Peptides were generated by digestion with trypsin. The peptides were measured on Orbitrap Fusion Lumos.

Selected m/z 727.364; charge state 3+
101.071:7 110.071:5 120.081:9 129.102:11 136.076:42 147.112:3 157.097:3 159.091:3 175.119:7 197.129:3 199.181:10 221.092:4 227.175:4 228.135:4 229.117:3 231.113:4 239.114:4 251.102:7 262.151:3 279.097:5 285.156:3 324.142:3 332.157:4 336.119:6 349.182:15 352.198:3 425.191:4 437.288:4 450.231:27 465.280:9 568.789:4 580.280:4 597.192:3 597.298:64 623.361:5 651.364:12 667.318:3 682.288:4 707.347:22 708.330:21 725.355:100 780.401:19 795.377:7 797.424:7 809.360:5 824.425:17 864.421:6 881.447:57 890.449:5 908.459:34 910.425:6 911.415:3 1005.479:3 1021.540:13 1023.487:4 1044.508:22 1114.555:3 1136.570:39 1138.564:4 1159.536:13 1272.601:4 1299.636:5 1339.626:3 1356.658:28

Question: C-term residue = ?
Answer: Residue: arginine (R).

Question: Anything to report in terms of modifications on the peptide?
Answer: No modifications to list.

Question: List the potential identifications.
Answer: LLTHWEQLDYGVQFTSSR (prob. 0.99)

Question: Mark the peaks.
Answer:
* 175.119 = y1+
* 262.151 = y2+
* 349.182 = y3+
* 450.231 = y4+
* 597.298 = y5+
* 725.355 = y6+
* 824.425 = y7+
* 881.447 = y8+
* 1044.508 = y9+
* 1159.536 = y10+
* 227.175 = b2+
* 465.280 = b4+
* 651.364 = b5+
* 780.401 = b6+
* 908.459 = b7+
* 1021.540 = b8+
* 1136.570 = b9+
* 568.789 = b9++
* 1299.636 = b10+
* 1356.658 = b11+
* 332.157 = y3-NH3+
* 707.347 = y6-H2O+
* 708.330 = y6-NH3+
* 864.421 = y8-NH3+
* 890.449 = b7-H2O+
* 1339.626 = b11-NH3+
* 199.181 = a2+
* 437.288 = a4+
* 623.361 = a5+
* 129.102 = internal-GV-CO
* 157.097 = internal-GV
* 221.092 = internal-YG
* 228.135 = internal-VQ
* 229.117 = internal-LD
* 239.114 = internal-TH
* 251.102 = internal-DY-CO
* 279.097 = internal-DY
* 285.156 = internal-GVQ
* 324.142 = internal-HW
* 336.119 = internal-DYG
* 352.198 = internal-LTH
* 425.191 = internal-THW
* 101.071 = imm. Q
* 110.071 = imm. H
* 120.081 = imm. F
* 136.076 = imm. Y
* 159.091 = imm. W

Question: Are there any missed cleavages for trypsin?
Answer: The peptide contains none.

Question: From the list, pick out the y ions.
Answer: y1, y2, y3, y4, y5, y6, y7, y8, y9 and y10.

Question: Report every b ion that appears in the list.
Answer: b2, b4, b5, b6, b7, b8, b9, b10 and b11.

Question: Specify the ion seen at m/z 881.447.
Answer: That's y8+ at m/z 881.447, in other words the last 8 residues (GVQFTSSR), charge 1+.